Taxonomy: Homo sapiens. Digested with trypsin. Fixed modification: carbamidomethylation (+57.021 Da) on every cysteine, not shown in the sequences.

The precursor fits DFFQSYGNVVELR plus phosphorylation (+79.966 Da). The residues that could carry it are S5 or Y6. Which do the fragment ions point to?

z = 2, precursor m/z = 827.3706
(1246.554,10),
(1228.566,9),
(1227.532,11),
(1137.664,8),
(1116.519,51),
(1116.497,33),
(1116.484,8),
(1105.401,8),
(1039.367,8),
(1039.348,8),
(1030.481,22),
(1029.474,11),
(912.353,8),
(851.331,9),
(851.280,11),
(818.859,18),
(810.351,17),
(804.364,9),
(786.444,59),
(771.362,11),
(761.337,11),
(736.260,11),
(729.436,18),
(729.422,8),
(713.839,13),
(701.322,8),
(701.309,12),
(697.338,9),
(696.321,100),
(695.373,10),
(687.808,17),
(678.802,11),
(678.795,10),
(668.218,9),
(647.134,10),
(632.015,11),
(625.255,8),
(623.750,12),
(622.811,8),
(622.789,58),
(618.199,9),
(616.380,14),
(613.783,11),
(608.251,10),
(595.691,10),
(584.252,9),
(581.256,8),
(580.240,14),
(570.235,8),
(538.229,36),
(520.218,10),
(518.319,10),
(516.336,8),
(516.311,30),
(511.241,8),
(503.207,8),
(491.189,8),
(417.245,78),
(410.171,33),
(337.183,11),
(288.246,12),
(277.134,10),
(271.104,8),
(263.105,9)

DFFQSY(+79.97)GNVVELR, modified at Y6. Fits Y6, not S5: b5 at 625.255 and y8 at 1029.474.

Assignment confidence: 99%
Ion assignments:
- b2, 263.105
- b3, 410.171
- y3, 417.245
- y4, 516.311
- b4-H2O, 520.218
- b4, 538.229
- y10-H2O++, 613.783
- y10++, 622.789
- b5, 625.255
- y11-NH3++, 687.808
- y11++, 696.321
- y6, 729.422
- y12-NH3++, 761.337
- y7, 786.444
- p-NH3++, 818.859
- y8, 1029.474
- b8, 1039.348
- y9, 1116.519
- y10-NH3, 1227.532